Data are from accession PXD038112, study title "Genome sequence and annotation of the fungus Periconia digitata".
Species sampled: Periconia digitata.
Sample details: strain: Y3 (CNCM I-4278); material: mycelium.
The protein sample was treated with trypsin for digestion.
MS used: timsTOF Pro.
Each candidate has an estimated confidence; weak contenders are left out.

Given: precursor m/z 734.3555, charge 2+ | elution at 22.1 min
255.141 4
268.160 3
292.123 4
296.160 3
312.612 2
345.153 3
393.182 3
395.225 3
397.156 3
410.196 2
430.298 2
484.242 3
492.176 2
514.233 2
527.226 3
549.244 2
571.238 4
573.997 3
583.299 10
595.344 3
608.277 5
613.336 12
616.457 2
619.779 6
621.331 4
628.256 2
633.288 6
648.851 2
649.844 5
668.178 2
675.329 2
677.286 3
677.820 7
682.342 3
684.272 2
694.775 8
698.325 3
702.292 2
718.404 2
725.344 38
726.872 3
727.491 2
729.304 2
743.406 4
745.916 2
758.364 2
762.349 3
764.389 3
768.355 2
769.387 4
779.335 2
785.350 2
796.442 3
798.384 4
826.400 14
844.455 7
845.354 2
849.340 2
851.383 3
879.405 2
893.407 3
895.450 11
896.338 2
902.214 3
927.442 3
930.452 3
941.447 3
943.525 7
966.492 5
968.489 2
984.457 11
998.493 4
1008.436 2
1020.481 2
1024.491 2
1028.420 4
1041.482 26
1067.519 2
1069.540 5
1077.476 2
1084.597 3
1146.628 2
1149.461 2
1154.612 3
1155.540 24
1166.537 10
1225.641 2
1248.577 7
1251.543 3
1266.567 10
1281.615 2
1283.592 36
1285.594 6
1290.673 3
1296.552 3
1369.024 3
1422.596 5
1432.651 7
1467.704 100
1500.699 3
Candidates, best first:
1. LAQNGGTGWSTTFK (0.99)
Modified residues: none | Intensity explained: 52% | Backbone bonds with an ion: 10 of 13 | Protein's organism: Periconia digitata | Specificity: one end was not made by the enzyme
Peaks accounted for:
* 395.225 = y3
* 583.299 = y5
* 769.387 = y6
* 826.400 = y7
* 927.442 = y8
* 984.457 = y9
* 1041.482 = y10
* 1155.540 = y11
* 1283.592 = y12
* 677.820 = y13^2
* 484.242 = b5
* 1024.491 = y10-NH3
* 1266.567 = y12-NH3
* 633.288 = y12-H2O^2
* 296.160 = b3-NH3
* 410.196 = b4-NH3
* 725.344 = parent-H2O^2
* 1467.704 = parent
* 345.153 = internal-TGW